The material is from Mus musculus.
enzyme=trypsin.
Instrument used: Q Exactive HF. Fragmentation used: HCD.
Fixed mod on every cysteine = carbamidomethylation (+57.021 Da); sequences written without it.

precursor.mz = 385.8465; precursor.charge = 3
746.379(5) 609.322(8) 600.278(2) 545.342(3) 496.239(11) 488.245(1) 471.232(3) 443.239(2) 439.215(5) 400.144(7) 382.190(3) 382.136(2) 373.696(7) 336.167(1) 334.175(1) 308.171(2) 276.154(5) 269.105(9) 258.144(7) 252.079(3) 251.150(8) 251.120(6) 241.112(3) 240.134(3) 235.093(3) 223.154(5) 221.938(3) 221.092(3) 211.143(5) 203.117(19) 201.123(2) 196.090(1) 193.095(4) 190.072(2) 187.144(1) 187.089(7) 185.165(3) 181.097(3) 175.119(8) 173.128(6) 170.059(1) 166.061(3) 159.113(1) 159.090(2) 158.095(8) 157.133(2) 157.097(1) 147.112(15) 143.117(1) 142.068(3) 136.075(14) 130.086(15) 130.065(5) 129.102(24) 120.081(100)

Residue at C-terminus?
Lysine (K)

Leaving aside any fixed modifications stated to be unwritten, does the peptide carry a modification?
No, there is none to report.

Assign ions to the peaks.
120.081: imm F, 129.102: y1-H2O, 130.086: y1-NH3, 136.075: imm Y, 147.112: y1, 193.095: int(GY-CO), 221.092: int(GY), 223.154: int(HL-CO), 241.112: int(MH-CO), 251.120: a2, 251.150: int(HL), 258.144: y2-H2O, 269.105: int(MH), 276.154: y2, 308.171: int(HLG), 334.175: int(LGY), 373.696: y6++, 382.190: int(MHL), 400.144: int(MMH), 439.215: y3, 471.232: int(HLGY), 496.239: y4, 609.322: y5, 746.379: y6

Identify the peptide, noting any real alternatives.
FMMHLGYEK
Estimated confidence: near certain

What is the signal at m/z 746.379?
For m/z 746.379, the assignment is y6: the last 6 residues (HLGYEK), charge 1+.

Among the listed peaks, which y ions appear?
y1, y2, y3, y4, y5 and y6.